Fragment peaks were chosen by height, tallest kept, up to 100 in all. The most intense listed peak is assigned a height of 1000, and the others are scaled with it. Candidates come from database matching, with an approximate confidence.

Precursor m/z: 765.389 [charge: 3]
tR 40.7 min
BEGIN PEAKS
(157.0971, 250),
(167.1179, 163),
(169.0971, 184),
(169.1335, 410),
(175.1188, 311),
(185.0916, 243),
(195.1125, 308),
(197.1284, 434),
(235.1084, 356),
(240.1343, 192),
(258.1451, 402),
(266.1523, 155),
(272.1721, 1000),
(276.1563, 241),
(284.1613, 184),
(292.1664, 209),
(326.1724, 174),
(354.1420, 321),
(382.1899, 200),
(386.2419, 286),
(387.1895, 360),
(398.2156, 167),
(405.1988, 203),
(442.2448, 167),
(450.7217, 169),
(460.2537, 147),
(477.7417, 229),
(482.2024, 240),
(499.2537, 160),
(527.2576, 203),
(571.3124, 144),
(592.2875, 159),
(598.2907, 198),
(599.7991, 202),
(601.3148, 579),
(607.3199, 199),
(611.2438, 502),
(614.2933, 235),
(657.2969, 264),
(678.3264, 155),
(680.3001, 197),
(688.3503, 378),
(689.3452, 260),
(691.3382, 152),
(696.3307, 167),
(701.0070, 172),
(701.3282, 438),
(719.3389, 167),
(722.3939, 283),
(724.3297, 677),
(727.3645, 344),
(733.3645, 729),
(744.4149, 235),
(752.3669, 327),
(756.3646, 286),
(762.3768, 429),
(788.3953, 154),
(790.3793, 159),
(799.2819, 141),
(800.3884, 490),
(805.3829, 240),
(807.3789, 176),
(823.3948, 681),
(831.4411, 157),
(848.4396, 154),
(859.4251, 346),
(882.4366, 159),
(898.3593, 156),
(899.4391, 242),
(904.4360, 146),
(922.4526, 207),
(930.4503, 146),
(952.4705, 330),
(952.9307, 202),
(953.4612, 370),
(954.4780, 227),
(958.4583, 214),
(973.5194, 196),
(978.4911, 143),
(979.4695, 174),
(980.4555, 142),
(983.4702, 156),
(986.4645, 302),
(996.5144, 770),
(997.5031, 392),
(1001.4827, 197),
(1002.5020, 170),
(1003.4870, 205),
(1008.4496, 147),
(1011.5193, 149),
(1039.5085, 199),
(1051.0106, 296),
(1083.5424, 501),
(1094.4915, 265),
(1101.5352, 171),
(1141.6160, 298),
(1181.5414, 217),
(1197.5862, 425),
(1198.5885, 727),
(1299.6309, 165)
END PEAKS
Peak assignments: 167.1179 [a2], 195.1125 [b2], 258.1451 [y2-H2O], 276.1563 [y2], 292.1664 [b3], 387.1895 [y3-H2O], 405.1988 [y3], 601.3148 [y5], 688.3503 [y6], 788.3953 [b9], 859.4251 [b10], 953.4612 [y8], 958.4583 [y18²⁺], 978.4911 [b11-H2O], 1001.4827 [b20-NH3²⁺], 1197.5862 [y10]
Possible peptides:
- PPPSGPPSAAHTPFHQSPVEEK - 0.90
Calculated monoisotopic mass: 2293.1127 Da
Bond coverage: 11 of 21
From protein: Microtubule-associated protein 1A (Map1a, Q9QYR6)
Protein's organism: Mus musculus
Termini: one end was not made by the enzyme
Order not shown by the fragments: G5-A9, H11-T12, P13-F14, H15-Q16, P18-V19, E21-K22

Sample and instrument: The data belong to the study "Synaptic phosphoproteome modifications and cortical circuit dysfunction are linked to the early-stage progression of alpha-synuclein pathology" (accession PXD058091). Organism: Mus musculus. Mice were injected in the cortex or striatum with mouse alpha-synuclein preformed fibrils (PFFs) or monomeric alpha-synuclein as control to model early synucleinopathy. Phosphoproteomics of sensorimotor cortex homogenates 3 months post-injection compares PFF- versus monomer-injected animals for each injection site. The sample: strain: C57; material: sensorimotor cortex homogenate; treatment: monomeric alpha-synuclein (control); time: 3 months post-injection; extract: phosphopeptide enrichment (PolyMAC). Proteolysis was carried out with trypsin. Instrument and fragmentation method: Orbitrap Fusion Lumos, HCD.